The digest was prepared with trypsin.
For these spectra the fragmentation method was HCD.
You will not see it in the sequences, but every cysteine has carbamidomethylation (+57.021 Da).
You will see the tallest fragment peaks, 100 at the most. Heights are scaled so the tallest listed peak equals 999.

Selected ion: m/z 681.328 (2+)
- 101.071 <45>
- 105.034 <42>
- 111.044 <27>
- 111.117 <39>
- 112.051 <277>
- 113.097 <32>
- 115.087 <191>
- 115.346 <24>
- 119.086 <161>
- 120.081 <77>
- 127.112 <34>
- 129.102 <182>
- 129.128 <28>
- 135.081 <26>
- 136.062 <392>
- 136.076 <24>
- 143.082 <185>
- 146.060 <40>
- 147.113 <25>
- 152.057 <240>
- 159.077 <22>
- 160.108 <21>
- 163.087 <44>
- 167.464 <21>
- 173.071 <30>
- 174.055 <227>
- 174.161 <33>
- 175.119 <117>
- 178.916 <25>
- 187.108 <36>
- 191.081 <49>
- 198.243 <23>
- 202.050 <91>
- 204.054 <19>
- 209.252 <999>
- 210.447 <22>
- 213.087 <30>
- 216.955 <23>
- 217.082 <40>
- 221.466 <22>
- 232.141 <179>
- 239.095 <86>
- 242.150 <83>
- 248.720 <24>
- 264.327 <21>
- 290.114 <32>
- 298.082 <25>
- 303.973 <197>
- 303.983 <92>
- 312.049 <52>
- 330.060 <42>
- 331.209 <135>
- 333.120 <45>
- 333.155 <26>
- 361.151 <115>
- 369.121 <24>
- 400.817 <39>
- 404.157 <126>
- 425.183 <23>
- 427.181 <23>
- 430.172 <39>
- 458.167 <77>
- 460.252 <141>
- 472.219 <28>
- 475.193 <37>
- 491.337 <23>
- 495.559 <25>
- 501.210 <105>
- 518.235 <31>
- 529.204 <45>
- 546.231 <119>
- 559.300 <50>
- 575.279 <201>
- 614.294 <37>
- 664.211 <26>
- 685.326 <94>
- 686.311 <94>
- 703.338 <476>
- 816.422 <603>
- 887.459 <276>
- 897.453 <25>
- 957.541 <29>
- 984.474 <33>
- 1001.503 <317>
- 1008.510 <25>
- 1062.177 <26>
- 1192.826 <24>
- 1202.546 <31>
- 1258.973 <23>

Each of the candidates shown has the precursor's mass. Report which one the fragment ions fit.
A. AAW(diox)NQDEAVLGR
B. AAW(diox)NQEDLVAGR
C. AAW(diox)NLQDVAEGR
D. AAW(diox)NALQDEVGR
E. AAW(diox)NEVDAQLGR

Choice D, AAW(diox)NALQDEVGR. The matched b and y ions number 7 for A, 7 for B, 7 for C, 13 for D and 7 for E.

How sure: 90%
Peak labels: 175.119 = y1, 232.141 = y2, 331.209 = y3, 460.252 = y4, 575.279 = y5, 703.338 = y6, 816.422 = y7, 887.459 = y8, 1001.503 = y9, 143.082 = b2, 361.151 = b3, 475.193 = b4, 546.231 = b5, 685.326 = y6-H2O, 686.311 = y6-NH3, 984.474 = y9-NH3, 1202.546 = y10-NH3, 458.167 = b4-NH3, 529.204 = b5-NH3, 115.087 = a2, 333.155 = a3, 518.235 = a5, 242.150 = LQ internal, 290.114 = AW(diox) internal, 333.120 = W(diox)N internal, 404.157 = AW(diox)N internal, 101.071 = imm(Q)